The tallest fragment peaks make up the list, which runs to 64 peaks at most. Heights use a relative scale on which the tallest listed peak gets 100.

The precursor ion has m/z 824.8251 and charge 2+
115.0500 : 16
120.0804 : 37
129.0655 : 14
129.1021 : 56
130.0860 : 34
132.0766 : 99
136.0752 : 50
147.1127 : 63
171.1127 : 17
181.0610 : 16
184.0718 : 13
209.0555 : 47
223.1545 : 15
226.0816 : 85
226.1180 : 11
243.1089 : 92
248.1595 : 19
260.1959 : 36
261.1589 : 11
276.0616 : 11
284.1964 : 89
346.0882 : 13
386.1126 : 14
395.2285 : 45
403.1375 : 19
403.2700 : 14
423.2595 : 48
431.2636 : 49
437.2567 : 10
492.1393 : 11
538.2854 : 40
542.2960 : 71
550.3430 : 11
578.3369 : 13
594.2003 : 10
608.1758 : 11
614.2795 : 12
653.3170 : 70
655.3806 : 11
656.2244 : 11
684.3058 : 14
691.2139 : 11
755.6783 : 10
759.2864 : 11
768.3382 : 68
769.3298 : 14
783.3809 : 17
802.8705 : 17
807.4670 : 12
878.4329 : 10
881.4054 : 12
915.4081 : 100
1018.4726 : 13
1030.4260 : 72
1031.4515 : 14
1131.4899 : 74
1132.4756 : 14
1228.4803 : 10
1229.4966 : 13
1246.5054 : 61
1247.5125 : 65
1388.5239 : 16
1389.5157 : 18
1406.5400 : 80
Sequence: NQC[Carbamidomethyl]DTDFDDDYIK
Reliability: 0.99
Modifications: carbamidomethylation on C3
Calculated monoisotopic mass: 1647.6359 Da
Precursor mass error: -0.1 ppm
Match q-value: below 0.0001
Observed mass: 1647.636 Da
Matched peaks: {"F immonium": 120.08, "y1-H2O": 129.10, "y1-NH3": 130.09, "Y immonium": 136.08, "y1": 147.11, "b2-NH3": 226.08, "b2": 243.11, "y2": 260.20, "DDD internal": 346.09, "b3-NH3": 386.11, "b3": 403.14, "y3": 423.26, "C[Carbamidomethyl]DTD internal": 492.14, "y4": 538.29, "y5": 653.32, "y12-NH3^2+": 759.29, "y6": 768.34, "y7": 915.41, "y8": 1030.43, "y9": 1131.49, "y10-NH3": 1229.50, "y10": 1246.51, "y10 isotope": 1247.51, "y11-H2O": 1388.52, "y11-NH3": 1389.52, "y11": 1406.54}

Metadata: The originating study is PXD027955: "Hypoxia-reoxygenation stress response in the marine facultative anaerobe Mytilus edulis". The sample comes from Mytilus edulis. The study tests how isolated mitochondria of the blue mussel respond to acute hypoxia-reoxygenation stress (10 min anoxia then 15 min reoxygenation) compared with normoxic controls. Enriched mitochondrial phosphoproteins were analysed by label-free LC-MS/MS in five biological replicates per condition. The sample: material: digestive gland mitochondria; extract: phosphoprotein enrichment; treatment: hypoxia-reoxygenation (10 min anoxia, 15 min reoxygenation). Proteins were cut into peptides with trypsin. Instrument: Q Exactive.